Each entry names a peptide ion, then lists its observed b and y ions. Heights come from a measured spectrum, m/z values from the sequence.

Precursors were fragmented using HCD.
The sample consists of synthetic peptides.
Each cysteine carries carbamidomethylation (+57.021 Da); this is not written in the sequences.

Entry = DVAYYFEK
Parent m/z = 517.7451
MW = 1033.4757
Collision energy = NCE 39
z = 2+
# Ion m/z,rel_int,annotation
147.11,51,y1
215.10,94,b2
276.16,61,y2
286.14,20,b3
423.22,100,y3
586.29,60,y4
749.35,24,y5
820.39,53,y6
$$$$

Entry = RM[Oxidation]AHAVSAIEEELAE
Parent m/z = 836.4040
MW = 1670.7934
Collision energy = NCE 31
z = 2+
# Ion m/z,rel_int,annotation
148.06,5,y1
219.10,7,y2
304.14,1,b2
332.18,3,y3
375.18,1,b3
385.19,5,b7 2+
420.71,22,b8 2+
461.22,1,y4
477.25,12,b9 2+
512.24,5,b4
541.77,29,b10 2+
583.28,5,b5
590.27,1,y5
606.30,50,b11 2+
670.82,100,b12 2+
682.35,14,b6
727.36,18,b13 2+
762.88,8,b14 2+
769.38,4,b7
840.41,8,b8
953.50,13,b9
1082.54,5,b10
1211.58,3,b11
1340.63,6,b12
1453.71,1,b13
$$$$

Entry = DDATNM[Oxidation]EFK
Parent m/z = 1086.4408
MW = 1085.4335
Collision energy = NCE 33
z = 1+
# Ion m/z,rel_int,annotation
147.11,37,y1
294.18,100,y2
302.10,52,b3
403.15,39,b4
423.22,66,y3
517.19,37,b5
570.26,70,y4
664.22,37,b6
$$$$

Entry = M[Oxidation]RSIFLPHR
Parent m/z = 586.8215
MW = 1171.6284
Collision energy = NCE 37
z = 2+
# Ion m/z,rel_int,annotation
175.12,100,y1
409.23,15,y3
513.30,12,y8 2+
651.33,8,b5
669.38,11,y5
764.41,9,b6
782.47,9,y6
869.50,17,y7
998.52,9,b8
$$$$

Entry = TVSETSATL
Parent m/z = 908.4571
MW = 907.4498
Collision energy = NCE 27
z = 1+
# Ion m/z,rel_int,annotation
201.12,41,b2
233.15,40,y2
288.16,23,b3
417.20,100,b4
492.27,34,y5
518.25,81,b5
676.31,68,b7
708.34,32,y7
777.36,62,b8
$$$$

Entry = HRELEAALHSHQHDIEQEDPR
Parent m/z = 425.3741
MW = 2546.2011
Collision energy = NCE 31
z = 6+
# Ion m/z,rel_int,annotation
136.59,5,y2 2+
175.12,32,y1
212.11,1,b3 2+
268.65,1,b4 2+
272.17,100,y2
333.17,5,b5 2+
353.19,4,b9 3+
368.69,6,b6 2+
387.20,4,y3
404.21,13,b7 2+
427.89,1,b11 3+
460.75,4,b8 2+
470.57,3,b12 3+
516.26,7,b13 3+
529.28,5,b9 2+
554.60,53,b14 3+
572.80,4,b10 2+
592.30,1,b15 3+
635.31,3,b16 3+
641.33,4,b11 2+
665.34,4,b5
705.36,11,b12 2+
736.37,3,b6
807.41,9,b7
831.40,4,b14 2+
920.49,8,b8
$$$$

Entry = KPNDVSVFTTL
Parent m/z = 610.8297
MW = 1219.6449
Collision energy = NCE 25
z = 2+
# Ion m/z,rel_int,annotation
132.10,11,y1
226.15,2,b2
233.15,100,y2
334.20,23,y3
340.20,1,b3
370.70,2,b7 2+
444.23,9,b8 2+
455.22,3,b4
481.27,12,y4
494.76,21,b9 2+
545.28,4,b10 2+
554.29,13,b5
641.33,9,b6
667.37,1,y6
740.39,71,b7
887.46,81,b8
988.51,88,b9
1089.56,17,b10
$$$$

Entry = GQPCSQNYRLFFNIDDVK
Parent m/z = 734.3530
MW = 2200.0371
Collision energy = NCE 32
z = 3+
# Ion m/z,rel_int,annotation
147.11,15,y1
186.09,47,b2
246.18,40,y2
361.21,13,y3
476.24,7,y4
589.32,3,y5
703.36,5,y6
772.40,4,y12 2+
836.43,3,y13 2+
850.43,6,y7
879.94,26,y14 2+
959.96,25,y15 2+
997.50,2,y8
1008.49,100,y16 2+
$$$$